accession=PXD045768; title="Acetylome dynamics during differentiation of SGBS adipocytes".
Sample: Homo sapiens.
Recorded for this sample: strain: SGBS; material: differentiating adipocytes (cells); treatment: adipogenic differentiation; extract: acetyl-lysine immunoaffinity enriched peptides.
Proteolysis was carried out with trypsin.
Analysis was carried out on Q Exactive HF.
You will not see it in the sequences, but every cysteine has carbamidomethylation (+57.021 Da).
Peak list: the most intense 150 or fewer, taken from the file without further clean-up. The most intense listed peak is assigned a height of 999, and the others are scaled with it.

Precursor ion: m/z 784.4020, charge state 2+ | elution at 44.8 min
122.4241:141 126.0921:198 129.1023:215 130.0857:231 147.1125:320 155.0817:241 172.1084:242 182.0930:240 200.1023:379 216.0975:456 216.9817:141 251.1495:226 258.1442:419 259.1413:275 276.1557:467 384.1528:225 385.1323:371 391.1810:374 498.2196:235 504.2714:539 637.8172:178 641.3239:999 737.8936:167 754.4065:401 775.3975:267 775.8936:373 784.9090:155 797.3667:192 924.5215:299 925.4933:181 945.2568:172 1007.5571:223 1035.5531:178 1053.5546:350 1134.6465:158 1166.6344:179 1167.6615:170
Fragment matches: 147.1125 y1 +K | 276.1557 y2 +E | 391.1810 y3 +D | 641.3239 y5 +HL | 754.4065 y6 +I | 1053.5546 y8 +EK[Acetyl] | 1166.6344 y9 +L | 200.1023 b2 +QA | 129.1023 y1-H2O | 130.0857 y1-NH3 | 258.1442 y2-H2O | 1035.5531 y8-H2O | 182.0930 b2-H2O | 384.1528 b4-H2O | 385.1323 b4-NH3 | 498.2196 b5-NH3 | 797.3667 b7-NH3 | 637.8172 b11-H2O 2+ | 172.1084 a2 | 259.1413 a3 | 775.3975 precursor-H2O 2+ | 775.8936 precursor-NH3 2+ | 251.1495 IH internal | 126.0921 immonium K(ac)-NH3
Ranked matches:
- QASDLEK[Acetyl]IHLDEK (99%)
Mods: acetylation on K7 | Formula: C67H110N18O25 | Theoretical neutral mass: 1566.7890 Da | Matched intensity: 71% | Bonds covered: 8 of 12 | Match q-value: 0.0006 | Protein match: Transaldolase (TALDO1, P37837) | Protein's organism: Homo sapiens | Termini: one end was not made by the enzyme | Residues the ladder does not order: Q1-A2, S3-D4, E6-K7, H9-L10